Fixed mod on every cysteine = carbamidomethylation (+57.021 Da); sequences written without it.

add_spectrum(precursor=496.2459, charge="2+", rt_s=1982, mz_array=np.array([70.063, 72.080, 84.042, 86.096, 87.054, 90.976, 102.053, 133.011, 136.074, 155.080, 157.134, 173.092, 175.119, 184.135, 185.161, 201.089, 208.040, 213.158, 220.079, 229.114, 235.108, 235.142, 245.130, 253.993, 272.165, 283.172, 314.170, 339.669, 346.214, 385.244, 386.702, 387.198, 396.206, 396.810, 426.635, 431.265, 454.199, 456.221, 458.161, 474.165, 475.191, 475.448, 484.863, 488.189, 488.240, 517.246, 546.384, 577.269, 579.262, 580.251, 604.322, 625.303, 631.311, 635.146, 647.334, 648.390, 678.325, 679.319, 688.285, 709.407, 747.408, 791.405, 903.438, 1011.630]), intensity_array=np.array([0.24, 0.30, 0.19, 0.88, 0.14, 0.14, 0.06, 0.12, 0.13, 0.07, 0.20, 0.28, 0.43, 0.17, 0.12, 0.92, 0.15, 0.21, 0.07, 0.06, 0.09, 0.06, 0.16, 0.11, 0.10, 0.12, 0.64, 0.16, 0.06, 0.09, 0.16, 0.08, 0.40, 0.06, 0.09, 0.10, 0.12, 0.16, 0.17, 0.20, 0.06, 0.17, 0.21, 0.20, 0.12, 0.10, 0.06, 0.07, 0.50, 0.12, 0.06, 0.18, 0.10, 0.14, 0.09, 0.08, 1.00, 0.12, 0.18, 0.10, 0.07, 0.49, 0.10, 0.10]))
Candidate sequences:
#1 AEIVSMGER - almost certain, 99%
Molecular formula: C40H70N12O15S
Theoretical neutral mass: 990.4804 Da
Precursor mass error: -3.2 ppm
Explained intensity: 53%
Bonds covered: 5 of 8
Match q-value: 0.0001
Source protein: Aspartokinase (lysC, I3R0J2)
Position in protein: 63-71
Species: Haloferax mediterranei
Neutral mass: 990.477 Da
Peak assignments: imm(V) = 72.080; imm(L/I) = 86.096; a2 = 173.092; y1 = 175.119; b2 = 201.089; int(IV) = 213.158; b3 = 314.170; y6²⁺ = 339.669; y7-H2O²⁺ = 387.198; y7²⁺ = 396.206; y4-NH3 = 475.191; y5 = 579.262; b6 = 631.311; y6 = 678.325; y7 = 791.405; y8-NH3 = 903.438

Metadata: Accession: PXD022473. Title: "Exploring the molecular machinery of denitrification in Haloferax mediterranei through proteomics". The sample was obtained from Haloferax mediterranei ATCC 33500. Sample conditions: strain: R-4 (ATCC 33500); material: membrane fraction (detergent micelles); genotype: wild type; treatment: anaerobic with 50 mM nitrate (denitrifying); time: 6 days anaerobic incubation; medium: 20% salt water with 0.5% yeast extract; extract: Triton X-100 solubilised membrane proteins; method: reversed-phase peptide LC, positive ESI QTOF, Auto MS/MS. Digestion of the proteins employed trypsin. The peptide ions were fragmented by CID.